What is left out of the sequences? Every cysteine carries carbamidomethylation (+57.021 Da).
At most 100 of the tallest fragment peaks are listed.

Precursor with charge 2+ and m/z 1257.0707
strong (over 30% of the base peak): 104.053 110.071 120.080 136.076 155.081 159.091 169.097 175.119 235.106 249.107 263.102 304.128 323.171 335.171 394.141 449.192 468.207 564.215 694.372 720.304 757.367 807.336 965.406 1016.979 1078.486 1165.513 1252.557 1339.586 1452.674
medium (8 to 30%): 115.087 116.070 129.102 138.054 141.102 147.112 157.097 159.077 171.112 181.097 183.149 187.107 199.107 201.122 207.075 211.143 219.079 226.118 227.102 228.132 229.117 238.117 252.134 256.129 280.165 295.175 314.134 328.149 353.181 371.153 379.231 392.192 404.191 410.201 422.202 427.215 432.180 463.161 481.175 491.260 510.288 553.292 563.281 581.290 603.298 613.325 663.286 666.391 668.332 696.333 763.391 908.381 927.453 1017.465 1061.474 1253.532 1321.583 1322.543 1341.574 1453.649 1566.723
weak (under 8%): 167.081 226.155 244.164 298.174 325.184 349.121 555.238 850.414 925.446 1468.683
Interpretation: DFMSPGPTDLLSSSLGTSGVDCNR, probability 99%
Modified residues: only the fixed ones
Formula: C103H165N29O40S2
Backbone bonds with an ion: 16 of 23
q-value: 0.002
From protein: Basic helix-loop-helix ARNT-like protein 1 (BMAL1, O00327)
Taxon: Homo sapiens
Neutral mass: 2512.127 Da
Peptide ends: one end was not made by the enzyme
Order taken from the database: D1-F2, P5-L10, C22-N23
Annotation: imm. M = 104.053, imm. F = 120.080, int. GV-CO = 129.102, int. PG = 155.081, int. GV = 157.097, int. GT = 159.077, int. LG = 171.112, y1 = 175.119, int. PT-H2O = 181.097, int. PT = 199.107, int. LS = 201.122, int. MS = 219.079, int. DL = 229.117, a2 = 235.106, int. GPT-H2O = 238.117, int. PGP = 252.134, int. GPT = 256.129, b2 = 263.102, int. PTD = 314.134, int. PGPT = 353.181, int. GPTD = 371.153, b3 = 394.141, int. PTDL = 427.215, y3 = 449.192, b4-H2O = 463.161, int. PGPTD = 468.207, b4 = 481.175, y4 = 564.215, int. PGPTDL = 581.290, y5 = 663.286, y6 = 720.304, y7 = 807.336, y8 = 908.381, y9 = 965.406, y20(2+) = 1016.979, b10 = 1061.474, y10 = 1078.486, y11 = 1165.513, y12 = 1252.557, y13-H2O = 1321.583, y13-NH3 = 1322.543, y13 = 1339.586, y14 = 1452.674

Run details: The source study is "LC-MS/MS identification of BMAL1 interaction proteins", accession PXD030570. The origin of the sample is Homo sapiens. The study examines how the circadian clock protein BMAL1 protects primate mesenchymal progenitor cells from aging by stabilizing heterochromatin and silencing LINE1. This dataset identifies BMAL1-interacting proteins by pull-down with BMAL1 as bait compared with a luciferase (Luc) control, followed by LC-MS/MS. Protein cleavage by trypsin. For these measurements the instrument was Q Exactive and fragmentation was done by HCD.